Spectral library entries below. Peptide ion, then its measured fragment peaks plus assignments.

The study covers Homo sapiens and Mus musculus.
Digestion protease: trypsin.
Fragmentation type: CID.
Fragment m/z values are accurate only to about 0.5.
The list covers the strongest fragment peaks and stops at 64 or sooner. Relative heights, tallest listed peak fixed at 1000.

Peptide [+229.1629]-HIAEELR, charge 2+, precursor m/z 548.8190
158.0;18
175.1;92 [y1]
176.2;12
188.1;12
228.3;24
230.3;105
253.2;15
271.2;59 [y2-NH3]
288.2;763 [y2]
289.1;48
290.2;24
339.2;33 [a1]
340.8;26 [b4^2]
367.1;150 [b1]
382.3;10
391.4;14
399.3;12
405.3;109 [b5^2]
417.2;169 [y3]
447.9;13
452.3;27 [a2]
461.7;41 [b6^2]
470.8;13
480.3;145 [b2]
504.6;13
509.9;13
518.7;14
527.6;15
528.2;15
531.4;25
539.9;115 [precursor-H2O^2]
540.7;16
551.4;16
617.3;93 [y5]
618.1;13
652.3;30 [a4]
679.7;14
680.4;262 [b4]
681.3;34 [b4 M+1]
730.4;231 [y6]
731.3;20 [y6 M+1]
781.4;79 [a5]
782.5;11
791.3;13
807.3;30
808.2;10
809.4;1000 [b5]
810.4;91 [b5 M+1]
867.5;102
868.6;17
894.5;21 [a6]
922.5;166 [b6]
923.5;16 [b6 M+1]
938.5;109
939.5;120
940.5;59
941.4;99
942.5;84
Estimated confidence: probable
Competing matches: [+229.1629]-HLAEELR [unlikely]

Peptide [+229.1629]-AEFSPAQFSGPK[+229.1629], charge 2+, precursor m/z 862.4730
301.3;114 [b1]
376.2;117 [y1]
402.3;134 [a2]
430.3;616 [b2]
473.4;228 [y2]
530.3;324 [y3]
549.3;156 [a3]
577.4;469 [b3]
617.4;552 [y4]
625.5;126
636.1;133
664.2;927
665.1;144
685.4;298
731.3;105
745.3;163
746.4;104
748.5;229
763.6;97
764.5;524 [y5]
783.2;111
784.5;170
804.3;160
813.3;181
817.2;207
823.2;101
831.5;702
832.1;194
834.0;165
839.5;240
841.2;265
844.4;596
845.2;105
847.3;122
851.8;131
853.5;343 [precursor-H2O^2]
874.7;123
875.5;315 [y6-NH3]
883.9;105
891.6;112
892.5;101 [y6]
909.6;89
921.1;177
932.4;118
960.5;348 [b7]
963.7;200 [y7]
996.5;215
1060.7;1000 [y8]
1061.7;108 [y8 M+1]
1090.3;122
1107.6;430 [b8]
1147.7;391 [y9]
1194.6;248 [b9]
1251.7;237 [b10]
1294.5;512 [y10]
1295.2;124
1365.8;118
1424.0;173
1495.0;174
1565.9;176
1566.9;350
1567.9;131
1568.9;332
1570.0;374
Estimated confidence: confident

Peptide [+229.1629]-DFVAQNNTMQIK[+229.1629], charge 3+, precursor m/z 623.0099
230.3;16
260.2;19
300.0;36
309.3;46 [y3^2]
374.9;90 [y4^2]
376.3;713 [y1]
377.2;50 [y1 M+1]
416.4;42
452.5;24
474.0;20
482.2;27
488.4;24
489.4;361 [y2]
490.4;41 [y2 M+1]
510.0;77 [b7^2]
514.1;22
521.7;20
530.5;29
538.5;45
539.3;25
542.5;29
543.2;16
549.7;29
551.4;611 [b8-H2O^2]
560.4;615 [b8^2]
561.8;21
578.9;66
591.3;79 [b3]
594.0;16
595.0;43
596.7;19
599.4;62 [y3-H2O]
600.4;140 [y3-NH3]
602.4;129
603.1;46
605.2;24
606.1;28
608.0;36
610.8;74
611.5;438
616.3;16
617.4;211
618.3;17
634.1;18
649.4;22
662.4;72 [b4]
672.5;26
680.9;198 [b10-H2O^2]
681.6;109
689.9;132 [b10^2]
717.2;18
737.7;86 [b11-H2O^2]
746.5;1000 [b11^2]
748.5;161 [y4]
788.2;17
790.4;72 [b5]
849.5;42 [y5]
904.4;41 [b6]
905.3;18 [b6 M+1]
1018.5;50 [b7]
1098.5;31
1101.7;54
1119.4;65
1250.7;21 [b9]
Estimated confidence: confident

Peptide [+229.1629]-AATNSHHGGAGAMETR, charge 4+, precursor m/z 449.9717
175.0;25
259.6;27
268.8;172 [y4^2]
276.2;154 [y2]
304.2;32
332.9;36
355.0;37
374.4;19
376.2;69
377.1;31
378.7;69
387.1;24
387.9;18
392.0;25
397.8;231 [b11^3]
405.2;401 [y3]
406.3;78
412.1;136
413.3;23
415.5;41
421.4;628 [b12^3]
423.5;16
427.0;24
427.8;31
430.6;22
434.2;23
435.3;16
437.2;23
438.1;32
439.0;53
441.3;64
442.7;27
444.1;30
460.9;14
464.9;20
468.9;21
474.7;20
493.2;15
501.8;31
508.3;236 [b14^3]
531.8;28
536.3;352 [y4]
537.3;44 [y4 M+1]
545.3;16
550.4;34
554.0;17
563.9;15
564.9;18
567.2;127 [b10^2]
567.9;44
569.5;144 [b4-H2O]
587.2;22
596.1;441 [b11^2]
597.0;37
606.0;30
607.6;20
618.3;19
622.7;78
631.6;1000 [b12^2]
632.9;47
662.7;19
664.2;25
696.7;22
697.5;21
Estimated confidence: confident

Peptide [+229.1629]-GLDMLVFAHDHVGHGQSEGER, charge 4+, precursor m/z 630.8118
413.1;80
429.7;96
455.2;99
461.4;84
467.8;135
490.2;150 [y4]
503.3;92
506.0;156
515.2;376 [b3]
516.2;138 [b3 M+1]
528.0;87
554.9;560 [y15^3]
555.9;162
565.5;105
572.3;112
577.3;420 [y5]
580.2;133
586.9;119
588.3;521
593.7;152
596.9;368 [y11^2]
597.8;120
598.5;106
606.4;197
608.3;127
609.9;192
615.3;120
622.4;343
623.5;111
646.1;466 [b4]
647.2;160 [b4 M+1]
648.1;99
649.0;92
654.8;229
665.3;288
670.0;161
672.3;148
677.2;80
705.3;112 [y6]
714.7;273
723.1;647 [y13^2]
733.3;124 [b11^2]
740.0;231
758.3;570 [y14^2]
759.3;1000 [b5]
760.3;161 [b5 M+1]
761.6;103
762.3;206 [y7]
763.3;110 [y7 M+1]
769.4;83
782.9;214 [b12^2 or b20^3]
783.6;162
784.4;81
788.5;397
811.8;284
832.3;945 [y15^2]
833.4;139
858.5;425 [b6]
859.5;177 [b6 M+1]
881.4;285
882.1;178
939.2;81
956.4;123 [y9]
1193.7;151
Estimated confidence: confident